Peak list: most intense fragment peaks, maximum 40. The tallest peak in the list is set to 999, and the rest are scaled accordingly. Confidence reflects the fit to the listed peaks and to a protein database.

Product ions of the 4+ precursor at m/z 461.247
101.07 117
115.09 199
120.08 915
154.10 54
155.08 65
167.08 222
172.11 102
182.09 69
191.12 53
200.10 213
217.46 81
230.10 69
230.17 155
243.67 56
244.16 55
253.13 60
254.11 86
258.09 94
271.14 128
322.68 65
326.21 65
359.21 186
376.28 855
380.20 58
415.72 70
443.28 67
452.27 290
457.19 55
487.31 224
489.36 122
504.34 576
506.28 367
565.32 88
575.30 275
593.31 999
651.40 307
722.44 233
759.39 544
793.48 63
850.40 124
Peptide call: (tmt)-EFSPC(cam)AQAAFQK(tmt), probability 99%
Modifications: a TMT 6/10/11-plex tag on the N-terminus, carbamidomethylation on C5 and a TMT 6/10/11-plex tag on K12 | Intensity explained: 74% | Bond coverage: 9 of 11 | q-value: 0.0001 | Protein match: Globin a4 (Hbb, A6I7B6) | Observed mass: 1840.959 Da
Peak assignments: b3 = 593.31, F immonium = 120.08, y1 = 376.28, y2 = 504.34, b2 = 506.28, y3 = 651.40, b3-H2O = 575.30, y4 = 722.44, y2-NH3 = 487.31, int AQ = 200.10, b1 = 359.21, tag ion = 230.17, int AQA = 271.14, b5 = 850.40, Q immonium = 101.07, int AQ-CO = 172.11, int PC(cam) = 258.09, a3 = 565.32, int PC(cam)-CO = 230.10, y3²⁺ = 326.21, y5 = 793.48, y2-NH3²⁺ = 244.16, int PC(cam)AQ = 457.19

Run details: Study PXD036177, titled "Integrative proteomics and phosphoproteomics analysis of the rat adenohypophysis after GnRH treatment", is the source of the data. Taxonomy: Rattus norvegicus. Adenohypophysis lysed in 8 M urea, reduced, alkylated, trypsin digested, TMT labelled, high-pH reverse-phase fractionated, IMAC phosphopeptide enrichment; EASY-nLC 1200 nanoLC coupled to Q Exactive HF-X, DDA, MaxQuant. Experimental condition: material: adenohypophysis; multiplexed conditions: negative control and GnRH (gonadorelin) treated. Enzyme: trypsin. The experiment used HCD for fragmentation.